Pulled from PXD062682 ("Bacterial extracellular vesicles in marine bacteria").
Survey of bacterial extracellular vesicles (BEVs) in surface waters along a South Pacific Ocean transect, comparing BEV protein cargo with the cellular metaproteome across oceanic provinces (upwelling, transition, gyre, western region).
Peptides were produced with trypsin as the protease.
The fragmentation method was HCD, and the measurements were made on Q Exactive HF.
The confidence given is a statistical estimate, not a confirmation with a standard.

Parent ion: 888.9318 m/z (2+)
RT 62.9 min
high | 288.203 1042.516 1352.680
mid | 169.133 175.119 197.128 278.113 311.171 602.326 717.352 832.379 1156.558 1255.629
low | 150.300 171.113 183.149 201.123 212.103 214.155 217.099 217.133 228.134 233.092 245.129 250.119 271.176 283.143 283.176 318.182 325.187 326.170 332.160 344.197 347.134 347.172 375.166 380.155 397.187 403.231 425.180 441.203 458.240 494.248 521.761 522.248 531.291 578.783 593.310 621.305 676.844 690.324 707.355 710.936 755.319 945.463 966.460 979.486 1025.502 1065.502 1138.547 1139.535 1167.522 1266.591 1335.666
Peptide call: GGYFPVNPIDDAQDIR 0.99
Mass error: +0.7 ppm
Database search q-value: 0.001
Fragment assignments: 169.133 PV-CO internal, 175.119 y1, 197.128 PV internal, 212.103 NP internal, 217.133 FP-CO internal, 245.129 FP internal, 250.119 a3, 271.176 y2-NH3, 278.113 b3, 288.203 y2, 311.171 PVN internal, 325.187 NPI internal, 326.170 PID internal, 344.197 FPV internal, 397.187 a4, 403.231 y3, 425.180 b4, 458.240 FPVN internal, 521.761 y9++, 531.291 y4, 578.783 y10++, 593.310 a6, 602.326 y5, 621.305 b6, 676.844 y12++, 717.352 y6, 832.379 y7, 945.463 y8, 1042.516 y9, 1138.547 y10-H2O, 1139.535 y10-NH3, 1156.558 y10, 1255.629 y11, 1352.680 y12